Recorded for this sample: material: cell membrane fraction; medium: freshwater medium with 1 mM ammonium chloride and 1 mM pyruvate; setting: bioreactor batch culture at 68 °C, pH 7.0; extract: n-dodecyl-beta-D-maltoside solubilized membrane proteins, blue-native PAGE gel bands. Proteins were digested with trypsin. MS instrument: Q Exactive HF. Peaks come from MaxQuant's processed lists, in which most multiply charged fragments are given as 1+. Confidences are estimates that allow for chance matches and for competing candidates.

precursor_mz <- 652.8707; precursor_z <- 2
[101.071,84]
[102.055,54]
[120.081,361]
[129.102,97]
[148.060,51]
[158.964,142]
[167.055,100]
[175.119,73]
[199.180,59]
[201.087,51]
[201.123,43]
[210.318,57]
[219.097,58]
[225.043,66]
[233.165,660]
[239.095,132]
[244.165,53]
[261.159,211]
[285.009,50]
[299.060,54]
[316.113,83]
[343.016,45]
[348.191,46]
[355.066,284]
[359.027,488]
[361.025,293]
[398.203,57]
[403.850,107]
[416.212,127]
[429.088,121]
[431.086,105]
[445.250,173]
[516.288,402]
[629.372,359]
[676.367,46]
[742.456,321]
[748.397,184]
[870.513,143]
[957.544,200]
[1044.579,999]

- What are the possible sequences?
  * FISSQLIAGVNR (firm)

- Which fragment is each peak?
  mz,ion
175.12,y1
445.25,y4
516.29,y5
629.37,y6
742.46,y7
870.51,y8
957.54,y9
1044.58,y10
261.16,b2
348.19,b3
676.37,b6
233.17,a2
201.12,internal IS
416.21,internal ISSQ
101.07,immonium Q
120.08,immonium F

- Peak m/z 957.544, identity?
  m/z 957.544 is assigned as y9, that is, the last 9 residues (SQLIAGVNR), charge 1+.

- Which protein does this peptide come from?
  K(+)-insensitive pyrophosphate-energized proton pump (hppA, A0A2K5AQX4), residues 517 to 528.